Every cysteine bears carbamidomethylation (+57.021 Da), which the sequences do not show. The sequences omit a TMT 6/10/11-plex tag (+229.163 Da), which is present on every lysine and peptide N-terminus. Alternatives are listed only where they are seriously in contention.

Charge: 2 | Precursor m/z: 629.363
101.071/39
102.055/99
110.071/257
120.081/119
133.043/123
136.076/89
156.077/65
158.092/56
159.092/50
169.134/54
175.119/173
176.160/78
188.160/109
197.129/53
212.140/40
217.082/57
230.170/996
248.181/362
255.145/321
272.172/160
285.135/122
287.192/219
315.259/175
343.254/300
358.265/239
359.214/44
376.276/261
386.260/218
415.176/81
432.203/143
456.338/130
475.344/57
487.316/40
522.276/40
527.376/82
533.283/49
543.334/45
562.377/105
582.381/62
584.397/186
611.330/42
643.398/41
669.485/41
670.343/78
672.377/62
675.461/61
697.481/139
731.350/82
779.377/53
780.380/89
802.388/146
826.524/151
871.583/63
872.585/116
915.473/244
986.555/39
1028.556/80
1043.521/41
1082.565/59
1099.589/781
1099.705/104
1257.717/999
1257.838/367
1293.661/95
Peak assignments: y1 at 175.12, y2 at 272.17, y3 at 432.20, y6 at 731.35, y7 at 802.39, y8 at 915.47, b1 at 343.25, b2 at 456.34, b3 at 527.38, b4 at 584.40, b5 at 697.48, b6 at 826.52, b7 at 986.56, y1-NH3 at 158.09, y2-NH3 at 255.15, y3-NH3 at 415.18, a1 at 315.26, a5 at 669.49, prec at 1257.72, imm. E at 102.06, imm. C(cam) at 133.04, intact tag at 230.17
Top candidate: LLAGIECPR [99%]
PTMs: only the fixed ones
Chemical formula: C52[13C]4H97N14[15N]O15S
Calculated mass: 1256.7114 Da
Explained intensity: 49%
Cleavages seen: 8 of 8
Source protein: Staphylococcal nuclease domain-containing protein 1 (SND1, Q7KZF4)
Protein's organism: Homo sapiens
Termini: one end was not made by the enzyme
Stretches of unproven order: none

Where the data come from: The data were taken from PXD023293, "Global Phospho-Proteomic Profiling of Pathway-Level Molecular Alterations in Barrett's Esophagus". The biological material was derived from Homo sapiens. Sample conditions: material: esophageal biopsy; multiplexed: Barrett's esophagus, paired adjacent normal and non-Barrett's control biopsies. Digestion enzyme: trypsin. Data acquired on Q Exactive HF-X. The software merged each recognised isotope cluster into one peak at charge 1.